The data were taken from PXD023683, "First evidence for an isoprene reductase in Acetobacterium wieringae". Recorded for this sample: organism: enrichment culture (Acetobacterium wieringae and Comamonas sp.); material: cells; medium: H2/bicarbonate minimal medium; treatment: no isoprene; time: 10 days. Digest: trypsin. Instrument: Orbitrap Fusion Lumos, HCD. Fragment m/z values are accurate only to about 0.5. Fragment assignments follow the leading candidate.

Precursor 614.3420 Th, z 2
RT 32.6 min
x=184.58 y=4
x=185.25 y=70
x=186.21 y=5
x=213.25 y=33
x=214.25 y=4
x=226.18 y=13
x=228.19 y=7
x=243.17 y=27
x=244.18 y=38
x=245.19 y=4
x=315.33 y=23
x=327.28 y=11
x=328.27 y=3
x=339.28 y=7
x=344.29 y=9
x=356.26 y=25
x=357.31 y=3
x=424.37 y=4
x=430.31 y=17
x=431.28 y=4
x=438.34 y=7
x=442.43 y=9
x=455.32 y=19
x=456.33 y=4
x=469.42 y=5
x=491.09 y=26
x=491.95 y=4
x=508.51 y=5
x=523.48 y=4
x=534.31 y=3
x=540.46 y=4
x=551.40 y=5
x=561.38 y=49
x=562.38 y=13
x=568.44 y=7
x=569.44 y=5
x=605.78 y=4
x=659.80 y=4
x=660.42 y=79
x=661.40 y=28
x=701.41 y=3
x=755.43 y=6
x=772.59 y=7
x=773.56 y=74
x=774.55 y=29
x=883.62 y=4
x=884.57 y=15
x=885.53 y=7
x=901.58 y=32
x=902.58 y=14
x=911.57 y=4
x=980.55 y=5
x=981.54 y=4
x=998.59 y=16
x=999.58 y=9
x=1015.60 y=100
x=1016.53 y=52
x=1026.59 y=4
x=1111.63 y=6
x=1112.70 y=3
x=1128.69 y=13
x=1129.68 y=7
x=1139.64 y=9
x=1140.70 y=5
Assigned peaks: y9 = 1015.60, y6 = 660.42, y7 = 773.56, a2 = 185.25, y9 M+1 = 1016.53, y5 = 561.38, y2 = 244.18, b2 = 213.25, y8 = 901.58, y7 M+1 = 774.55, y6 M+1 = 661.40, y3 = 315.33, b4 = 455.32, y4 = 430.31, y9-NH3 = 998.59, y8-NH3 = 884.57, y8 M+1 = 902.58, y10 = 1128.69, y2-H2O = 226.18, y5 M+1 = 562.38, b3 = 327.28, y9-NH3 M+1 = 999.58, y8-H2O++ = 442.43, y10 M+1 = 1129.68, b4-NH3 = 438.34, b5 = 568.44, y7-H2O = 755.43, y10-NH3 = 1111.63, b5-NH3 = 551.40, y9++ = 508.51, y8-H2O = 883.62, b4 M+1 = 456.33, y4 M+1 = 431.28, a5 = 540.46, y10-NH3 M+1 = 1112.70
Interpretation: VLNQLVMDAPK
Certainty: 99%
Modified residues: none; Theoretical neutral mass: 1226.6693 Da; Intensity explained: 80%; Observed mass: 1226.669 Da; Order not fixed by the main ion series: P10-K11